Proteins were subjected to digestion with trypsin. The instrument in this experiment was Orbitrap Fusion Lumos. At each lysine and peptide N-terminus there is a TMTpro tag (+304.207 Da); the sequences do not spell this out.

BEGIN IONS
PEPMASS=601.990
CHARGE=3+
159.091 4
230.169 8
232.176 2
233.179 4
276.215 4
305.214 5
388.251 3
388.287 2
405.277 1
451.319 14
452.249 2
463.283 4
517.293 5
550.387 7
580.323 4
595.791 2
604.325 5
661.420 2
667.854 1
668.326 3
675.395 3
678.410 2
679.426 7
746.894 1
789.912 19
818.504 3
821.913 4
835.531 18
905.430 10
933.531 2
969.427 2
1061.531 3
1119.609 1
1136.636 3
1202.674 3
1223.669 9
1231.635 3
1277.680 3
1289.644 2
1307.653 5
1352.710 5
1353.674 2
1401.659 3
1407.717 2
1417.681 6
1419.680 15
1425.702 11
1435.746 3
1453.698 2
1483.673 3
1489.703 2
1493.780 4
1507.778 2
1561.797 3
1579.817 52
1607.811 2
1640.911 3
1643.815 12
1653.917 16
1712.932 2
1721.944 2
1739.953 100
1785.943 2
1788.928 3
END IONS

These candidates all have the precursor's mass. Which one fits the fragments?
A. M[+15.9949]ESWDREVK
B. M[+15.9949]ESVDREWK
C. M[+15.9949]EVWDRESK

Option A. How many b and y ions does each candidate match? 10 for A, 6 for B and 4 for C.

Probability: 0.99
Fragment ions: imm W (159.09); cleaved tag (305.21); y1 (451.32); b1 (452.25); b2-CH4SO (517.29); y2 (550.39); b3-CH4SO (604.33); y3-H2O (661.42); y8-H2O^2 (667.85); b3 (668.33); y3 (679.43); y4-NH3 (818.50); y4 (835.53); b5-CH4SO (905.43); y5-NH3 (933.53); b5 (969.43); b6-CH4SO (1061.53); y6-NH3 (1119.61); y6 (1136.64); y7 (1223.67); b8-CH4SO (1289.64); y8 (1352.71)